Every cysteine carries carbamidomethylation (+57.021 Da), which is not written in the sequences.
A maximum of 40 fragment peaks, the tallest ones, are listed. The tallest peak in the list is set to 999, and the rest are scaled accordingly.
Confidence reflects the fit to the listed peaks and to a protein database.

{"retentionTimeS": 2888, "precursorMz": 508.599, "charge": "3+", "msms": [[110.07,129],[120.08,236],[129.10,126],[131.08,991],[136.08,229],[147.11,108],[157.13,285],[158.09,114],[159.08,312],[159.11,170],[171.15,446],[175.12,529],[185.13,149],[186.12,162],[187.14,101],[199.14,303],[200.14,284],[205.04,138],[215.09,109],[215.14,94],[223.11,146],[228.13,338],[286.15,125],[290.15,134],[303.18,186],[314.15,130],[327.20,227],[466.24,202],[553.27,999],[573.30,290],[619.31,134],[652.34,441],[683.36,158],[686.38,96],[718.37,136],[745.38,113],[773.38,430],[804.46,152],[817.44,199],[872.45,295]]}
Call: SATLRDEVVSYQR - 0.99
Elemental formula: C64H106N20O23
Theoretical neutral mass: 1522.7740 Da
Share of listed intensity explained: 61%
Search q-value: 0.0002
Order not shown by the fragments: S1-A2, T3-E7
Ion assignments: a2 = 131.08 | imm Y = 136.08 | y1-NH3 = 158.09 | b2 = 159.08 | VV-CO internal = 171.15 | y1 = 175.12 | TL-CO internal = 187.14 | VV internal = 199.14 | TL internal = 215.14 | y2-NH3 = 286.15 | y2 = 303.18 | y3 = 466.24 | y4 = 553.27 | y5 = 652.34 | y11++ = 683.36 | a7 = 745.38 | b7 = 773.38 | b8 = 872.45

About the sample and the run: Enzymatic digestion was performed using trypsin. The peptides were measured on Q Exactive.